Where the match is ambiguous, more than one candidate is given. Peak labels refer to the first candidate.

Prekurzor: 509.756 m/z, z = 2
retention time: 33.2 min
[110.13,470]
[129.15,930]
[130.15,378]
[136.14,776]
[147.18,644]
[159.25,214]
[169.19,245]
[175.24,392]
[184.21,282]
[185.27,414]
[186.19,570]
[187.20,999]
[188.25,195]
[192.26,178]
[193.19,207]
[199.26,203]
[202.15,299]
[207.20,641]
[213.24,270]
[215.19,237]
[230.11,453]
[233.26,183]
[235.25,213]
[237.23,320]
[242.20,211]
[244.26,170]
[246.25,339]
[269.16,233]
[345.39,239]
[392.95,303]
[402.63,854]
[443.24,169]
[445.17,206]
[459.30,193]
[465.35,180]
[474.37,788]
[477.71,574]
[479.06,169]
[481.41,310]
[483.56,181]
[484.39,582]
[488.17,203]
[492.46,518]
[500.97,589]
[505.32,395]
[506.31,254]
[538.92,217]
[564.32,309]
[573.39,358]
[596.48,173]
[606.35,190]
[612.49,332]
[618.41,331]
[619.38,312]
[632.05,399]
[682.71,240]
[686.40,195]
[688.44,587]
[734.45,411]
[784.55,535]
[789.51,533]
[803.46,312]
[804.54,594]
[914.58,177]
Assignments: [(147.18, "y1"), (246.25, "y2"), (345.39, "y3"), (474.37, "y4"), (573.39, "y5"), (688.44, "y6"), (789.51, "y7"), (230.11, "b2"), (129.15, "y1-18"), (213.24, "b2-17"), (202.15, "a2"), (500.97, "p-18(2+)")]
Rank 1: NDTDVEVVK
Assignment confidence: confident
PTMs: none
Formula: C42H71N11O18
Calculated monoisotopic mass: 1017.4979 Da
Cleavages seen: 7 of 8
Measured neutral mass: 1017.497 Da

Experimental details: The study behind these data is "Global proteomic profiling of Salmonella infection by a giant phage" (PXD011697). Species sampled: Salmonella phage SPN3US. Sample conditions: material: cells; medium: M9CA medium with glucose. The protease used was trypsin. These spectra were measured on Orbitrap Fusion Lumos. Low-resolution MS/MS; allow 0.5 m/z on fragment masses.